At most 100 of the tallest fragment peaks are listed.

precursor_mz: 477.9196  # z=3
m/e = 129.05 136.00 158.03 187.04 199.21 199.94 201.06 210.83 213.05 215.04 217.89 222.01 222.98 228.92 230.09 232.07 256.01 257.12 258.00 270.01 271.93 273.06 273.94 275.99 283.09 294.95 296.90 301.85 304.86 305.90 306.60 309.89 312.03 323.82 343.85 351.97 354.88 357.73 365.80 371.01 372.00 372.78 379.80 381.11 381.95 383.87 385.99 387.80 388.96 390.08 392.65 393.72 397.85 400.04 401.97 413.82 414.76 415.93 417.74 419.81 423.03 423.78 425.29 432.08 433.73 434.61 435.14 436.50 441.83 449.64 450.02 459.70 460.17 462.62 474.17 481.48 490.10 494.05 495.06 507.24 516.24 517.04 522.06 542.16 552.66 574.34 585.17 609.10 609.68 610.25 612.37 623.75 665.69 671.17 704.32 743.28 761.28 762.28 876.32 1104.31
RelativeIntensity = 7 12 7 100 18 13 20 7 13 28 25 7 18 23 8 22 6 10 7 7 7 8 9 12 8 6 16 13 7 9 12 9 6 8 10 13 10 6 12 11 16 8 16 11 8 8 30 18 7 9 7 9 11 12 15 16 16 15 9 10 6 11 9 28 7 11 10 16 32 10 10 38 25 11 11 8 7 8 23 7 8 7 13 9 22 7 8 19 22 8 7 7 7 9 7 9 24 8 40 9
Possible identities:
1. TLIDLDGTENKGR (99%)
Mods: none
Precursor error: +0.3 ppm
Explained intensity: 23%
Protein match: Enolase (eno, Q0KCE2)
Protein's organism: Cupriavidus necator
Neutral mass: 1430.737 Da
Stretches of unproven order: D4-L5, T8-E9, N10-K11, G12-R13
Matched peaks:
y1-NH3	158.03
a2	187.04
b2	215.04
y2	232.07
y7^2	381.11
y4	474.17
y10^2	552.66
y5-H2O	585.17
y12^2	665.69
b6	671.17
y6	704.32
y7	761.28
y7 M+1	762.28
y8	876.32
y10	1104.31

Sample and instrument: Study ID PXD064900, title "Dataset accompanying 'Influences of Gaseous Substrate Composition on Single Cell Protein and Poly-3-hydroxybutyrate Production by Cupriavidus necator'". The sample under study is from Cupriavidus necator H16. Cell lysis and trypsin digestion by pressure cycling; nanoLC 240 min on Ultimate 3000 with Orbitrap Fusion Lumos, data-dependent OT-IT acquisition; label-free quantification in Proteome Discoverer. Sample details: strain: H16 (ATCC 17699); material: cell pellet; medium: defined minimal medium DSM 55 modified. The proteins underwent trypsin digestion. Mass spectrometer: Orbitrap Fusion Lumos. Fragment m/z values are accurate only to about 0.5.